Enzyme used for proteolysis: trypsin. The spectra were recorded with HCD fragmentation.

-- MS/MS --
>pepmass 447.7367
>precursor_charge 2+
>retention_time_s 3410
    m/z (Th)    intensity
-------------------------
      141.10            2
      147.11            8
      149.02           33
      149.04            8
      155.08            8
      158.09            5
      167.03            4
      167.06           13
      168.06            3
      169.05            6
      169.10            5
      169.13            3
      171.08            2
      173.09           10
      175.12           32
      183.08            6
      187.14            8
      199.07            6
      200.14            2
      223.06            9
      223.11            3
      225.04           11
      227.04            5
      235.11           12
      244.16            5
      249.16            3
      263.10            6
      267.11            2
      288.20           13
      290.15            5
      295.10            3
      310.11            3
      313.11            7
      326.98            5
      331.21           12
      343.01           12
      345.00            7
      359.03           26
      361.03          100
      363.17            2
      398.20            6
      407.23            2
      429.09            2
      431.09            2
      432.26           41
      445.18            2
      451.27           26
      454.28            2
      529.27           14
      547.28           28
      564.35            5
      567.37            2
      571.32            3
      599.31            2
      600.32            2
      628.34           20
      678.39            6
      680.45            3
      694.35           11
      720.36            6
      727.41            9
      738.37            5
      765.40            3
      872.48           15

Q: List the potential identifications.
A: ESNIYIR (0.99)

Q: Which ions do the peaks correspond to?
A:
- 158.09: y1-NH3
- 175.12: y1
- 199.07: b2-H2O
- 288.20: y2
- 313.11: b3-H2O
- 451.27: y3
- 564.35: y4
- 678.39: y5
- 720.36: b6

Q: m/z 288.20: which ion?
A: m/z: 288.20 | Ion: y2 | Description: the last 2 residues (IR), charge 1+

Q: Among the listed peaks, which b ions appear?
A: b6.

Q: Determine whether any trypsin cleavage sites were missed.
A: No missed cleavages.